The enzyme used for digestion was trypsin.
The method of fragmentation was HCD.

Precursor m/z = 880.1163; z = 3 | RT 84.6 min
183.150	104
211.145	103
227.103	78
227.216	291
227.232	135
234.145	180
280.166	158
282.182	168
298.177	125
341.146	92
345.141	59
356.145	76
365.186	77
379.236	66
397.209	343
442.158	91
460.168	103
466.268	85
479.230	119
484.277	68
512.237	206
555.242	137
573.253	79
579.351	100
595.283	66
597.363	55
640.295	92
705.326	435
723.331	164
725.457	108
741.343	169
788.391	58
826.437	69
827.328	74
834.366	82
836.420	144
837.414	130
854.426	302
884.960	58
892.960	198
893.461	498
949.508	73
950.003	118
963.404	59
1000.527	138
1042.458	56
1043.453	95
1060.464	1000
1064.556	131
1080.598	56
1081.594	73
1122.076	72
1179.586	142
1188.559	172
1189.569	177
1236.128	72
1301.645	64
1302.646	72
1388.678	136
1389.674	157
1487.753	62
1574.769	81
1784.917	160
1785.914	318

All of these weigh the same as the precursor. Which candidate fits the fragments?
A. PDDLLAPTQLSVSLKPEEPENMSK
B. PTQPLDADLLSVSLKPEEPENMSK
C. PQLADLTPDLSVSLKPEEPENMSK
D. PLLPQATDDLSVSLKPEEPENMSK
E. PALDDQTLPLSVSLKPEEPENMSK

It's E: PALDDQTLPLSVSLKPEEPENMSK.

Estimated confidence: confident
Ions assigned: 183.150 [internal LP-CO]; 211.145 [internal LP]; 227.103 [internal PE]; 234.145 [y2]; 280.166 [internal PLS-H2O]; 282.182 [b3]; 298.177 [internal PLS]; 341.146 [internal PEN]; 345.141 [internal DQT]; 356.145 [internal PEE]; 365.186 [y3]; 397.209 [b4]; 460.168 [internal DDQT]; 479.230 [y4]; 484.277 [internal PLSVS]; 512.237 [b5]; 597.363 [internal PLSVSL]; 640.295 [b6]; 705.326 [y6]; 723.331 [b7-H2O]; 741.343 [b7]; 826.437 [a8]; 834.366 [y7]; 836.420 [b8-H2O]; 854.426 [b8]; 892.960 [y16++]; 949.508 [y17++]; 950.003 [y17++ M+1]; 963.404 [y8]; 1042.458 [y9-H2O]; 1060.464 [y9]; 1064.556 [b10]; 1188.559 [y10]; 1189.569 [y10 M+1]; 1301.645 [y11]; 1302.646 [y11 M+1]; 1388.678 [y12]; 1389.674 [y12 M+1]; 1487.753 [y13]; 1574.769 [y14]; 1784.917 [y16]; 1785.914 [y16 M+1]